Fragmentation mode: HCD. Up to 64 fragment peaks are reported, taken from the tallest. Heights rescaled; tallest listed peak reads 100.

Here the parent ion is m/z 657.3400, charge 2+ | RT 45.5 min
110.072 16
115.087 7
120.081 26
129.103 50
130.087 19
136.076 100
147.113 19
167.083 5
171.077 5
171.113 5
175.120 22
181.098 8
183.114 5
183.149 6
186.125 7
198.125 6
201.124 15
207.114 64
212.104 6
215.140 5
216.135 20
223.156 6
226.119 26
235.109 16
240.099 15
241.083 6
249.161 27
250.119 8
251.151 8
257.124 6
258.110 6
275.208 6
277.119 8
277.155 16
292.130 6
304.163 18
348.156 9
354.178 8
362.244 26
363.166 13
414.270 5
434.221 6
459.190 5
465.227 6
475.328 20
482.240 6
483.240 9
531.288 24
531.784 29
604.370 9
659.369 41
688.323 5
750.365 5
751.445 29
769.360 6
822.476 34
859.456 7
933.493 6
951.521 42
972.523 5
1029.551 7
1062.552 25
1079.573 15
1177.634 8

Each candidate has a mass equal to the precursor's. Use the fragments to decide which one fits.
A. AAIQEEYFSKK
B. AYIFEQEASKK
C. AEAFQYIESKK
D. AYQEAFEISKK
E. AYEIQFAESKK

The answer is D. Match counts for b and y ions: 3 for A, 5 for B, 4 for C, 11 for D and 5 for E.

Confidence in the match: 99%
Peaks accounted for: 120.081: imm F, 129.103: y1-H2O, 130.087: y1-NH3, 136.076: imm Y, 147.113: y1, 183.114: IS-H2O internal, 198.125: SK-H2O internal, 201.124: IS internal, 207.114: a2, 216.135: SK internal, 235.109: b2, 240.099: QE-H2O internal, 258.110: QE internal, 275.208: y2, 277.119: FE internal, 292.130: YQ internal, 348.156: EAF internal, 362.244: y3, 363.166: b3, 475.328: y4, 531.288: y9-H2O(2+), 531.784: y9-NH3(2+), 604.370: y5, 751.445: y6, 822.476: y7, 933.493: y8-H2O, 951.521: y8, 1062.552: y9-NH3, 1079.573: y9